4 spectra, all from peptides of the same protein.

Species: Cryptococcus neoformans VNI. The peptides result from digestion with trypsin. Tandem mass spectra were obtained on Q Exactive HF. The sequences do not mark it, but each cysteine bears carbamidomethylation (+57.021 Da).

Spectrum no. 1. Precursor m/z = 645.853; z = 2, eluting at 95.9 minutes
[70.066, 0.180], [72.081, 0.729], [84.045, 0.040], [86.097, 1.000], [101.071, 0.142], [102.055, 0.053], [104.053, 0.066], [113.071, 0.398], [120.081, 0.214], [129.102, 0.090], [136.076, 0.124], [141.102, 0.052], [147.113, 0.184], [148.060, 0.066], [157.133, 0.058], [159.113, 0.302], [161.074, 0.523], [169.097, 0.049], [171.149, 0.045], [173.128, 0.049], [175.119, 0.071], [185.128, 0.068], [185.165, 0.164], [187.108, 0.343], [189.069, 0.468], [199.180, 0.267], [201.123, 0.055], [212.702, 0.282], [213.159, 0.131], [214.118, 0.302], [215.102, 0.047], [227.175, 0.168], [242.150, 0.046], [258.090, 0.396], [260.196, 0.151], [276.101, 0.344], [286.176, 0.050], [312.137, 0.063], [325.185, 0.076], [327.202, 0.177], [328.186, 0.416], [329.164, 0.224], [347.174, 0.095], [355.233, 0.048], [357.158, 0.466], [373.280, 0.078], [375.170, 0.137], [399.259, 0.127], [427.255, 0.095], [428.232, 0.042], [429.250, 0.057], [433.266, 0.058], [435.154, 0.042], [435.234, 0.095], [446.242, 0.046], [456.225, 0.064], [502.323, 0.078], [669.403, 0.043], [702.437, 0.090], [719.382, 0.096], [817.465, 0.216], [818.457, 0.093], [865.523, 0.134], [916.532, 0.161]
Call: GMSVVDTVEILK
Confidence: confident
Close rivals: none found
Peak identities: y1 at 147.11; y2 at 260.20; y3 at 373.28; y4 at 502.32; y6 at 702.44; y7 at 817.47; y8 at 916.53; b2 at 189.07; b3 at 276.10; b4 at 375.17; y1-H2O at 129.10; b3-H2O at 258.09; b4-H2O at 357.16; b5-H2O at 456.23; a2 at 161.07; a4 at 347.17; internal SV-CO at 159.11; internal SV-H2O at 169.10; internal TV-CO at 173.13; internal SV at 187.11; internal IL-CO at 199.18; internal TV at 201.12; internal VD at 215.10; internal IL at 227.18; internal SVV at 286.18; immonium V at 72.08; immonium E-H2O at 84.05; immonium L/I at 86.10; immonium E at 102.06; immonium M at 104.05

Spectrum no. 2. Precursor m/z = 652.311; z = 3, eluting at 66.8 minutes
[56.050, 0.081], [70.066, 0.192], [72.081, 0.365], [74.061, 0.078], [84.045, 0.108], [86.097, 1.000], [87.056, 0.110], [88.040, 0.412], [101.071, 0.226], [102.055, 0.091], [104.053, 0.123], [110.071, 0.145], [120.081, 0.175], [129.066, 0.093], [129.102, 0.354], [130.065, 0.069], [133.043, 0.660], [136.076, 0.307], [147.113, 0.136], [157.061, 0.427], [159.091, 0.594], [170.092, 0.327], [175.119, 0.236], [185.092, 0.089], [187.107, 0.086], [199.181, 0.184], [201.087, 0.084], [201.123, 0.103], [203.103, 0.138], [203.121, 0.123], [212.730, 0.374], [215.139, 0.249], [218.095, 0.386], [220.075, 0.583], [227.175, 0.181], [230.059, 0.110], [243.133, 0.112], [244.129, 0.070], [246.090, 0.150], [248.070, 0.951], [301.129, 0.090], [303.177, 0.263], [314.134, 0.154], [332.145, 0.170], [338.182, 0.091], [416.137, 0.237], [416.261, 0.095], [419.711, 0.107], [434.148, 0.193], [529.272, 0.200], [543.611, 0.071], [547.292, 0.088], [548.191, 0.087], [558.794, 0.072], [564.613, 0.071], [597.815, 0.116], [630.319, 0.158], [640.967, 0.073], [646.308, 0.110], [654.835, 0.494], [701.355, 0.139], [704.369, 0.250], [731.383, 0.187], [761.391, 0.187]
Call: CSWNVNTALAHATPEQR
Confidence: confident
Close rivals: none found
Peak identities: y1 at 175.12; y2 at 303.18; y4 at 529.27; y5 at 630.32; y6 at 701.36; y7 2+ at 419.71; y10 2+ at 547.29; y11 2+ at 597.82; y12 2+ at 654.84; y13 2+ at 704.37; y14 2+ at 761.39; b2 at 248.07; b3 at 434.15; b4 at 548.19; b2-H2O at 230.06; b3-H2O at 416.14; a1 at 133.04; a2 at 220.08; parent-H2O 3+ at 646.31; internal WN at 301.13; immonium P at 70.07; immonium V at 72.08; immonium T at 74.06; immonium E-H2O at 84.05; immonium L/I at 86.10; immonium N at 87.06; immonium Q at 101.07; immonium E at 102.06; immonium H at 110.07; immonium W at 159.09

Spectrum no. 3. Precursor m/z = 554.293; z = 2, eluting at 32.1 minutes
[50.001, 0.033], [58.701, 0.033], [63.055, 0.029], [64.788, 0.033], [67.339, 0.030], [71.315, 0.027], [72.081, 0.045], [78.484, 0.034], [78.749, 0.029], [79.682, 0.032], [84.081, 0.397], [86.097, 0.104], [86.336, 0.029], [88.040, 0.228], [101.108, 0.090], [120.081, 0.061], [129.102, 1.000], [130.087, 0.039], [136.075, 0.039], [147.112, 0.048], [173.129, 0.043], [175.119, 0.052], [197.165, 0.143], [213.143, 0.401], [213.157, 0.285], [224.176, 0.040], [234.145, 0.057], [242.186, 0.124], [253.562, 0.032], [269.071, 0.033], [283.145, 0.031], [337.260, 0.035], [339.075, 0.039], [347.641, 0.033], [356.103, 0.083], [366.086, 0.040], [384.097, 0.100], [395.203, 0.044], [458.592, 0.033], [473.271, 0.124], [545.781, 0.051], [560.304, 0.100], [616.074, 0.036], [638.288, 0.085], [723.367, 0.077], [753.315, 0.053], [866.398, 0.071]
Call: KILDENYGR
Confidence: confident
Close rivals: none found
Peak identities: y1 at 175.12; y3 at 395.20; y5 at 638.29; y6 at 753.32; y7 at 866.40; b2 at 242.19; b2-H2O at 224.18; b3-H2O at 337.26; a1 at 101.11; parent-NH3 2+ at 545.78; immonium K-NH3 at 84.08; immonium L/I at 86.10; immonium D at 88.04; immonium Y at 136.08

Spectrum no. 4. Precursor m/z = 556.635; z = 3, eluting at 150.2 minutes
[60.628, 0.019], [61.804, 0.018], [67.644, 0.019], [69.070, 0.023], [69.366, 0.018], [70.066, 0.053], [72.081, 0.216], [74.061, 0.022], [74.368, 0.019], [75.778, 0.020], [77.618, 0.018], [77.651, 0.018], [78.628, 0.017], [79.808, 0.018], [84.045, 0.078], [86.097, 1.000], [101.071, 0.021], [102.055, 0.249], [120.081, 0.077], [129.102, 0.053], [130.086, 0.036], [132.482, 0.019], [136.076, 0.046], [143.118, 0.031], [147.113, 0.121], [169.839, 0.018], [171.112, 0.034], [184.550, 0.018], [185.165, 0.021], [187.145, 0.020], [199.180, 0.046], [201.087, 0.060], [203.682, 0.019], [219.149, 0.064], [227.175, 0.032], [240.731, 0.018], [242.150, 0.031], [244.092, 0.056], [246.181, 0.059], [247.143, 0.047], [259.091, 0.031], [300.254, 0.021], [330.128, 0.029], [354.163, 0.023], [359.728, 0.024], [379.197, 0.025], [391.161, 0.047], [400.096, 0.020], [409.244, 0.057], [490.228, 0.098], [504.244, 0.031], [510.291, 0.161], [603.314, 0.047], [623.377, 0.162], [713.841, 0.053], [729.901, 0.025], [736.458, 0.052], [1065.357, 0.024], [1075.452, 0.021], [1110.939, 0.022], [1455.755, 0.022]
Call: VFDQIAEELLTYVK
Confidence: confident
Close rivals: none found
Peak identities: y1 at 147.11; y1 2+ at 74.06; y2 at 246.18; y3 at 409.24; y4 at 510.29; y5 at 623.38; y6 at 736.46; b2 at 247.14; b4 at 490.23; b5 at 603.31; y1-H2O at 129.10; y1-NH3 at 130.09; y6-H2O 2+ at 359.73; a2 at 219.15; internal LL-CO at 199.18; internal AE at 201.09; internal LL at 227.18; internal QI at 242.15; internal DQ at 244.09; internal EE at 259.09; internal AEE at 330.13; internal FDQ at 391.16; internal FDQI at 504.24; immonium V at 72.08; immonium E-H2O at 84.05; immonium L/I at 86.10; immonium Q at 101.07; immonium E at 102.06; immonium F at 120.08; immonium Y at 136.08

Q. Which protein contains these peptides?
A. (2E,6E)-farnesyl diphosphate synthase (CNAG_02084, J9VSY8).

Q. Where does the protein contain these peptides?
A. VFDQIAEELLTYVK (37-50), GMSVVDTVEILK (78-89), CSWNVNTALAHATPEQR (283-299), KILDENYGR (300-308).

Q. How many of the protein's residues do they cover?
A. A total of 52 of 374 residues (14%).